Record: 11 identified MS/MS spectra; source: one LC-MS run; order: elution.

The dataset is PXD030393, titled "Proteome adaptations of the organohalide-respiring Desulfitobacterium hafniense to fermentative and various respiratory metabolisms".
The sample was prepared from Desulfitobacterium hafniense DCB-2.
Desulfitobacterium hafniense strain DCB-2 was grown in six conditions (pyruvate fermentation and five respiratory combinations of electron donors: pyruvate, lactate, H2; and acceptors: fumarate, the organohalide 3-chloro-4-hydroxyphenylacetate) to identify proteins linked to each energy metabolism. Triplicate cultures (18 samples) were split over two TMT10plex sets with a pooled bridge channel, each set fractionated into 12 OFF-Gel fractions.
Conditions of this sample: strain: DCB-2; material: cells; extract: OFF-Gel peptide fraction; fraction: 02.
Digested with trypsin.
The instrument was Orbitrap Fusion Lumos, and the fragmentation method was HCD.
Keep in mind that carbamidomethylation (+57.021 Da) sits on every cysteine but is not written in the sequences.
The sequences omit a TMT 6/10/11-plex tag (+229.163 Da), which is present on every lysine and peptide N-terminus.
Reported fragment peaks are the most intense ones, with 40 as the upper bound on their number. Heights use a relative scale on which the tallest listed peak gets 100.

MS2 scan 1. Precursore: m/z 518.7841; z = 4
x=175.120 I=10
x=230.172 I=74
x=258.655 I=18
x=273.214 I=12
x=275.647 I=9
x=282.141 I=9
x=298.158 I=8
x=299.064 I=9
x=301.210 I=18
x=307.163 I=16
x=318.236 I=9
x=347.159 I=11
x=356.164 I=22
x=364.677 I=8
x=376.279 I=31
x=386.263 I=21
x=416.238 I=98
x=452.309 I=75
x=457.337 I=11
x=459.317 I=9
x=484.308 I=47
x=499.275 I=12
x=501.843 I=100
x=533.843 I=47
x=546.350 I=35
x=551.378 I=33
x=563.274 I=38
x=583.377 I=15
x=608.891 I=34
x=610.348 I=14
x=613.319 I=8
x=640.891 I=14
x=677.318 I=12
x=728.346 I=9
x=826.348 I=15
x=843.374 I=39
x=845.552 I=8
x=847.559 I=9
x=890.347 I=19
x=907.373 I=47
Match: ADM(+15.99)NDDVVKSM(+15.99)K
Conf.: 0.99
Calculated mass: 2071.0898 Da
Residues the ladder does not order: S10-M11
Assigned peaks:
ion	m/z
y(5)-CH4SO^2+	501.843
b(2)	416.238
y(4)-CH4SO^2+	452.309
cleaved tag	230.172
y(5)^2+	533.843
b(6)	907.373
y(4)^2+	484.308
b(6)-CH4SO	843.374
b(3)	563.274
y(3)-CH4SO	546.350
y(7)-CH4SO^2+	608.891
y(6)-CH4SO^2+	551.378
y(1)	376.279
b(6)-NH3	890.347
b(1)	301.210
y(6)^2+	583.377
y(3)	610.348
y(7)^2+	640.891
a(1)	273.214
b(4)	677.318
b(3)-CH4SO	499.275
b(5)-CH4SO	728.346
y(2)-CH4SO	459.317
b(4)-CH4SO	613.319

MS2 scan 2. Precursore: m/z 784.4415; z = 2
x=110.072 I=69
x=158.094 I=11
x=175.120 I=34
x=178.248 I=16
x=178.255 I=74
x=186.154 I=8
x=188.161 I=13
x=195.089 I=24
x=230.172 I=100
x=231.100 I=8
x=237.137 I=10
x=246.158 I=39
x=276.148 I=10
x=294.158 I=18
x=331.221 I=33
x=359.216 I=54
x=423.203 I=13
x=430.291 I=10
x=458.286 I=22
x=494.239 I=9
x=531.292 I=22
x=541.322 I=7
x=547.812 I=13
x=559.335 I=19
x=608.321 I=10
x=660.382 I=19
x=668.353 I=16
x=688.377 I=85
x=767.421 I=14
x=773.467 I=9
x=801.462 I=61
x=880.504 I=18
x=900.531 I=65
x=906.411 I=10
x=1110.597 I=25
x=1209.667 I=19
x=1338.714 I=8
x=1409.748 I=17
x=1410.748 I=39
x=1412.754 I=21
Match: EVTELVHGVEAR
Conf.: 0.99
Calculated mass: 1566.8569 Da
Residues the ladder does not order: V9-E10
Assigned peaks:
ion	m/z
cleaved tag	230.172
b(4)	688.377
imm H	110.072
b(6)	900.531
b(5)	801.462
b(1)	359.216
y(2)	246.158
y(1)	175.120
a(1)	331.221
y(10)	1110.597
internal HG	195.089
y(5)	531.292
b(2)	458.286
y(11)	1209.667
b(3)	559.335
a(4)	660.382
y(8)	880.504
internal VHG	294.158
y(6)	668.353
y(7)	767.421
internal HGVE	423.203
b(8)^2+	547.812
y(1)-NH3	158.094
a(2)	430.291
internal VH	237.137
a(5)	773.467
internal TE	231.100
b(3)-H2O	541.322

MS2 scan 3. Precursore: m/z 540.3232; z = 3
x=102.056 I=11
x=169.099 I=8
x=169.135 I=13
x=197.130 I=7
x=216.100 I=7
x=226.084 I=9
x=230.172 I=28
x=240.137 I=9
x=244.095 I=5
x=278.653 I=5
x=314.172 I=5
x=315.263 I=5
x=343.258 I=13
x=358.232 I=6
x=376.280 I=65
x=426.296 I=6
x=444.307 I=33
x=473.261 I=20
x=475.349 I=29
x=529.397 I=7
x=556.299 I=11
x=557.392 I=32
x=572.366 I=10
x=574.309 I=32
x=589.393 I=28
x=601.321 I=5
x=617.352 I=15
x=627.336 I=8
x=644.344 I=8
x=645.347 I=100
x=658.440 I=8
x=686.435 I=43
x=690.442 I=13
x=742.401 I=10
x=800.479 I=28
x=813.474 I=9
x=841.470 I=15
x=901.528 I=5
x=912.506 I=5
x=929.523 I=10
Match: LTLENETNVK
Conf.: 0.99
Calculated mass: 1617.9343 Da
Residues the ladder does not order: none
Assigned peaks:
ion	m/z
y(1)	376.280
b(4)	686.435
b(2)	444.307
b(3)	557.392
y(2)	475.349
b(5)	800.479
cleaved tag	230.172
y(3)	589.393
y(4)	690.442
b(1)	343.258
imm E	102.056
b(6)	929.523
y(3)-NH3	572.366
internal EN-H2O	226.084
a(4)	658.440
a(3)	529.397
internal TN	216.100
b(2)-H2O	426.296
internal EN	244.095
a(6)	901.528
a(1)	315.263

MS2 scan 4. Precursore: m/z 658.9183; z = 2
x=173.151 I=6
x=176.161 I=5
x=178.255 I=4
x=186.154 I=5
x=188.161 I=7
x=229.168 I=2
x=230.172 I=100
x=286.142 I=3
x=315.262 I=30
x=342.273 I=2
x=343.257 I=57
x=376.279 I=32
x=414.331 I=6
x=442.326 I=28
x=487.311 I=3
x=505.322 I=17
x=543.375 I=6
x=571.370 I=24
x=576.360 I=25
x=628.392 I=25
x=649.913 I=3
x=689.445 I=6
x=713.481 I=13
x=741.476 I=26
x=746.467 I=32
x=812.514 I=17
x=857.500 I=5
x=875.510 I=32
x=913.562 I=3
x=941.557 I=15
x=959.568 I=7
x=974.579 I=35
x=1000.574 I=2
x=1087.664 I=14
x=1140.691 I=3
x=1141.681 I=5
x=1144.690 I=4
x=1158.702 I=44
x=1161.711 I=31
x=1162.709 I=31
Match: LVEGLAEK
Conf.: 0.99
Calculated mass: 1315.8117 Da
Residues the ladder does not order: none
Assigned peaks:
ion	m/z
cleaved tag	230.172
b(1)	343.257
y(7)	974.579
y(1)	376.279
y(5)	746.467
y(6)	875.510
a(1)	315.262
b(2)	442.326
b(5)	741.476
b(4)	628.392
y(3)	576.360
b(3)	571.370
y(2)	505.322
b(6)	812.514
b(7)	941.557
a(5)	713.481
y(4)	689.445
a(2)	414.331
a(3)	543.375
y(6)-H2O	857.500
a(7)	913.562
internal VEG	286.142
precursor-H2O^2+	649.913
y(2)-H2O	487.311

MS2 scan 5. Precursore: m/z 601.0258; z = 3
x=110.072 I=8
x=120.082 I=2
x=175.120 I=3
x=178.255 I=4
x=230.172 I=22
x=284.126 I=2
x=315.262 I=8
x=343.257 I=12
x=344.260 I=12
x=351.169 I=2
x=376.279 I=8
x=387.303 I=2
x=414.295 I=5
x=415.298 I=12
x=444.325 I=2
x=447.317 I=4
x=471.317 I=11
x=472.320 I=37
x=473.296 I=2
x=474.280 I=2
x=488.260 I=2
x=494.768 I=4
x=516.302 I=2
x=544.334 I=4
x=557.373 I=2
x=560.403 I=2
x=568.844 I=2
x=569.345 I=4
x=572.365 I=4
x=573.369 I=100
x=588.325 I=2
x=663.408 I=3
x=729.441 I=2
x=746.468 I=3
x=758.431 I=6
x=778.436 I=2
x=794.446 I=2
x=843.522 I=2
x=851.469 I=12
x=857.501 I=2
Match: AAESLGVTPGEIAK
Conf.: 0.90
Calculated mass: 1800.0399 Da
Residues the ladder does not order: A1-S4, L5-G6, G10-E11
Assigned peaks:
ion	m/z
cleaved tag	230.172
y(1)	376.279
b(6)	758.431
y(2)	447.317
y(5)	746.468
a(3)	473.296
b(4)	588.325
y(6)	843.522
y(5)-NH3	729.441
y(3)	560.403
b(7)	857.501

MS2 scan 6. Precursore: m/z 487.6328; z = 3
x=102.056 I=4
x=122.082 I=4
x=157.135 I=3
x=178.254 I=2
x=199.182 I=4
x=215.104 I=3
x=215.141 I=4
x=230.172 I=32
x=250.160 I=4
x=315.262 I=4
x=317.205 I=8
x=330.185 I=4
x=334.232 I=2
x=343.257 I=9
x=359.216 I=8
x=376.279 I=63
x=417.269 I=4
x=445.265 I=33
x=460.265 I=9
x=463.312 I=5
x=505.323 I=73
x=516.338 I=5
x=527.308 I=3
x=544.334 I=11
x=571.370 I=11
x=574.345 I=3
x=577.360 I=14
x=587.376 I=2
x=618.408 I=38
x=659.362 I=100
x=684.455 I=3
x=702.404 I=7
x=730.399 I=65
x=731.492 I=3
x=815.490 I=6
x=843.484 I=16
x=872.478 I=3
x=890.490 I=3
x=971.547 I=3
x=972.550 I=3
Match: SQVDALLEK
Conf.: 0.99
Calculated mass: 1459.8652 Da
Residues the ladder does not order: none
Assigned peaks:
ion	m/z
b(4)	659.362
y(2)	505.323
b(5)	730.399
y(1)	376.279
y(3)	618.408
b(2)	445.265
cleaved tag	230.172
b(6)	843.484
b(3)	544.334
b(1)	317.205
a(5)	702.404
a(6)	815.490
a(3)	516.338
a(2)	417.269
imm E	102.056
b(3)-NH3	527.308
y(4)	731.492
internal VD	215.104

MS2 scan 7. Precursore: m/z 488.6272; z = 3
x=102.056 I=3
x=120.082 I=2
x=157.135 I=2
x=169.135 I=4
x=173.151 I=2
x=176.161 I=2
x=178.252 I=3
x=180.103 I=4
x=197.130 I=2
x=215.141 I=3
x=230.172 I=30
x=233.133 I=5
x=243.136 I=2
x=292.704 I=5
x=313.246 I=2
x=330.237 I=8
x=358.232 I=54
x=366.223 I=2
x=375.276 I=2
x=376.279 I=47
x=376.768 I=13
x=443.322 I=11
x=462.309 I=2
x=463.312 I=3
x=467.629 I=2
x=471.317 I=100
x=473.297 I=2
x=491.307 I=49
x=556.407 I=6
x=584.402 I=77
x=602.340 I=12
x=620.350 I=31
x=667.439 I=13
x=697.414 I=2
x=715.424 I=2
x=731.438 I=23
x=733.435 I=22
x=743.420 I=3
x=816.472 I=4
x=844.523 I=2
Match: QLLM(+15.99)LEDK
Conf.: 0.99
Calculated mass: 1462.8471 Da
Residues the ladder does not order: none
Assigned peaks:
ion	m/z
b(2)	471.317
b(3)	584.402
b(1)	358.232
y(2)	491.307
y(1)	376.279
y(3)	620.350
cleaved tag	230.172
b(4)	731.438
y(4)	733.435
b(4)-CH4SO	667.439
y(3)-H2O	602.340
a(2)	443.322
a(1)	330.237
a(3)	556.407
y(5)-CH4SO	816.472
internal LE-CO	215.141
imm E	102.056
y(4)-H2O	715.424
internal LE	243.136
y(2)-H2O	473.297
b(5)	844.523

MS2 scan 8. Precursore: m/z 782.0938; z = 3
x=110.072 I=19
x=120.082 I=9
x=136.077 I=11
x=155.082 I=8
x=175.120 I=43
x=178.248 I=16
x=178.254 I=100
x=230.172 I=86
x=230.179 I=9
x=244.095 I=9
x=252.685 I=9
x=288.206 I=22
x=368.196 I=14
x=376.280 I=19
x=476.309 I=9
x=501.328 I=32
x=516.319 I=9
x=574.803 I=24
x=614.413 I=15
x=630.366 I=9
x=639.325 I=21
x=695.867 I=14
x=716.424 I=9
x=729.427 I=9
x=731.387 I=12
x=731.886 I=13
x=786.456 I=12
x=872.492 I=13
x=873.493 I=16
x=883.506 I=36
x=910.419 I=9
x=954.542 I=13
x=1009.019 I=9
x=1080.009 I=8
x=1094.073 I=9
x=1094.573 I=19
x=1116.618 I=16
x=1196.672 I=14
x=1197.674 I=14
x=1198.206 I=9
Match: VFTRENGDELAPGVNELVR
Conf.: 0.99
Calculated mass: 2343.2386 Da
Residues the ladder does not order: V1-F2, T3-D8, E16-V18
Assigned peaks:
ion	m/z
cleaved tag	230.172
y(1)	175.120
y(8)	883.506
b(8)^2+	574.803
b(9)^2+	639.325
b(10)^2+	695.867
y(11) isotope	1197.674
internal PGVN	368.196
y(11)	1196.672
y(9)	954.542
b(11)^2+ isotope	731.886
b(11)^2+	731.387
y(7)	786.456
imm F	120.082
y(6)	729.427
b(2)	476.309
y(4)	516.319
y(5)	630.366

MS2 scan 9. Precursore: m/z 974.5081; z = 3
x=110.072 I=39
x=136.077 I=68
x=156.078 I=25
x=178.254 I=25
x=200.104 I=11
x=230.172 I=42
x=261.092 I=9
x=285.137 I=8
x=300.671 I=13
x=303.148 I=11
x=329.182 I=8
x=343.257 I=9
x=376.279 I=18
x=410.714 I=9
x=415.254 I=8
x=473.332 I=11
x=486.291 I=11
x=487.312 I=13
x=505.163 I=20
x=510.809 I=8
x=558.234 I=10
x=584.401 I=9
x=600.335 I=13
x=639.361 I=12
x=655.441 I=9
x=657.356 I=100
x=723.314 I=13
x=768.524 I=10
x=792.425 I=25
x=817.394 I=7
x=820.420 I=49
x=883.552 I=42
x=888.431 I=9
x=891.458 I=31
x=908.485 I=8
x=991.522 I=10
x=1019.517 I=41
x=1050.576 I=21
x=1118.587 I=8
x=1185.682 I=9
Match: LLQALDHAEGIQCEPSALAGM(+15.99)AGPAR
Conf.: 0.90
Calculated mass: 2920.4738 Da
Residues the ladder does not order: L2-Q3, A8-G10, I11-R26
Assigned peaks:
ion	m/z
b(6)	883.552
cleaved tag	230.172
imm H	110.072
y(12)-CH4SO	1050.576
b(10)^2+	639.361
b(5)	768.524
b(4)	655.441
b(1)	343.257
b(3)	584.401
b(7)^2+	510.809

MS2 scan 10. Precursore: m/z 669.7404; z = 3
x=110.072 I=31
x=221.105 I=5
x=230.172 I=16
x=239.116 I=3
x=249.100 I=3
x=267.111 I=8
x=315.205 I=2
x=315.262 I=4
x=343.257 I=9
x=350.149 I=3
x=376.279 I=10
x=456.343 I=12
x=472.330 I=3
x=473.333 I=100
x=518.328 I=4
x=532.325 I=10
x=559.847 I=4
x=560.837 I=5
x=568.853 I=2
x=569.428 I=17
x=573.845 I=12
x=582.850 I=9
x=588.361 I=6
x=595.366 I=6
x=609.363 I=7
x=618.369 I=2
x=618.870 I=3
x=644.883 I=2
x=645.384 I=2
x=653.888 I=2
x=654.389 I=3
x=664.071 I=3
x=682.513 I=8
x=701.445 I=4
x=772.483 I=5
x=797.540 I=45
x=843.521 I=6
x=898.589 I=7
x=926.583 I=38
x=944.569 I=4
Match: LLLLDEHTAALDPK
Conf.: 0.99
Calculated mass: 2006.1818 Da
Residues the ladder does not order: none
Assigned peaks:
ion	m/z
y(2)	473.333
b(5)	797.540
b(6)	926.583
imm H	110.072
b(3)	569.428
cleaved tag	230.172
b(8)-H2O^2+	573.845
b(2)	456.343
y(1)	376.279
b(7)^2+	532.325
b(8)^2+	582.850
b(1)	343.257
internal EH	267.111
b(4)	682.513
a(6)	898.589
b(9)-H2O^2+	609.363
y(3)	588.361
y(6)	843.521
internal HT-H2O	221.105
y(5)	772.483
y(4)	701.445
y(7)	944.569
a(1)	315.262
internal HT	239.116
internal EH-H2O	249.100
b(10)^2+ isotope	654.389
precursor-NH3^3+	664.071
b(9)^2+ isotope	618.870
b(9)^2+	618.369
b(10)-H2O^2+ isotope	645.384
b(10)^2+	653.888
b(10)-H2O^2+	644.883

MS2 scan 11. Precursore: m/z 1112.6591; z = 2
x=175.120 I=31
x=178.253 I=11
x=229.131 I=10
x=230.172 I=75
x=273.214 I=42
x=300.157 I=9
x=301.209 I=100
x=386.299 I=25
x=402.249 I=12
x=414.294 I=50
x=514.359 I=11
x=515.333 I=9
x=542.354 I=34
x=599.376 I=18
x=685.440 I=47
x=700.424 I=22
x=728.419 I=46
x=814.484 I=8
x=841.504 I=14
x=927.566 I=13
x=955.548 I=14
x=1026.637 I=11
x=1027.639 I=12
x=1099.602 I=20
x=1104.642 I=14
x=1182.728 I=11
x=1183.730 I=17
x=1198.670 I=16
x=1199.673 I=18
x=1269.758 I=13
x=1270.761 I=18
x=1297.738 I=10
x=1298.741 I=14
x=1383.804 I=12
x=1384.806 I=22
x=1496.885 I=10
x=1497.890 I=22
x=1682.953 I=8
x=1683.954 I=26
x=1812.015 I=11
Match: AIQGELNSGVVIEGLLGVAR
Conf.: 0.99
Calculated mass: 2223.2790 Da
Residues the ladder does not order: G14-L15, G17-A19
Assigned peaks:
ion	m/z
b(1)	301.209
cleaved tag	230.172
b(2)	414.294
y(7)	685.440
b(5)	728.419
a(1)	273.214
b(3)	542.354
y(1)	175.120
a(2)	386.299
a(5)	700.424
b(9)	1099.602
y(13) isotope	1270.761
b(4)	599.376
b(10) isotope	1199.673
b(10)	1198.670
b(11) isotope	1298.741
b(6)	841.504
b(7)	955.548
y(13)	1269.758
y(9)	927.566
y(4)	402.249
y(14)	1383.804
y(10) isotope	1027.639
y(10)	1026.637
a(3)	514.359
y(12)	1182.728
b(11)	1297.738
y(2)-NH3	229.131
y(15)	1496.885
internal GEL	300.157
y(5)	515.333
y(8)	814.484
y(17)	1682.953